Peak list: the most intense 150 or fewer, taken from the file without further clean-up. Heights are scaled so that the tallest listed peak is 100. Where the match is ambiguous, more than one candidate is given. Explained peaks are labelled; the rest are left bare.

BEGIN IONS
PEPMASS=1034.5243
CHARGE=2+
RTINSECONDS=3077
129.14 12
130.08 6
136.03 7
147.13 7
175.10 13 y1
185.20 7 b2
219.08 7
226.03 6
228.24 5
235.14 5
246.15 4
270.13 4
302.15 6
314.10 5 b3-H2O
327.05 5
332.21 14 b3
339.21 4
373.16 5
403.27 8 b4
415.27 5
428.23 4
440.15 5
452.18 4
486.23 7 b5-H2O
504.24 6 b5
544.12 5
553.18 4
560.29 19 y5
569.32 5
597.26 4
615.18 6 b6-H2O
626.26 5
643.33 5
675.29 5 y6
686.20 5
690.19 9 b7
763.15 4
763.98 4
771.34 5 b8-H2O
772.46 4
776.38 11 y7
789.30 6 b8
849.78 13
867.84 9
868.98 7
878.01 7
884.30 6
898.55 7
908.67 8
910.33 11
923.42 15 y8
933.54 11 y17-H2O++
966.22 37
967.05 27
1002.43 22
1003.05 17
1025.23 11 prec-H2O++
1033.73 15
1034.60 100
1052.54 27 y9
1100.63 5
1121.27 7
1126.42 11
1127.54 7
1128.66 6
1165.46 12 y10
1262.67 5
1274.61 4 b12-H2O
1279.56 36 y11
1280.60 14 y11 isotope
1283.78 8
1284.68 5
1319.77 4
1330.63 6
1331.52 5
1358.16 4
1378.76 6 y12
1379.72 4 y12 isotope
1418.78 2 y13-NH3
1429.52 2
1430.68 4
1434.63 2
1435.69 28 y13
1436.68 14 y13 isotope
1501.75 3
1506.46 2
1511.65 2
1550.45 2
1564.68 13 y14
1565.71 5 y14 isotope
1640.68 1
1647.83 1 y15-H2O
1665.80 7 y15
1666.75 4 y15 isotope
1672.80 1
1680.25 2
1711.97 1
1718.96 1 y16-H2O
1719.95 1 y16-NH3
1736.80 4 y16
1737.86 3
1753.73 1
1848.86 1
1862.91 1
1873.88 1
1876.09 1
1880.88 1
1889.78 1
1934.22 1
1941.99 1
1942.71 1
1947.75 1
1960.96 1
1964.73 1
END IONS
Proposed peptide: ALM[Oxidation]ATEGVNIEFTDSGIKR
Conf.: confident
Not ruled out: none
Molecular formula: C88H146N24O31S
Calculated mass: 2067.0307 Da
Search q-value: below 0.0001

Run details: The proteins had been digested by trypsin. Recorded with HCD fragmentation (instrument: Orbitrap Fusion). Fragments were measured at unit resolution, so match them within 0.5 m/z.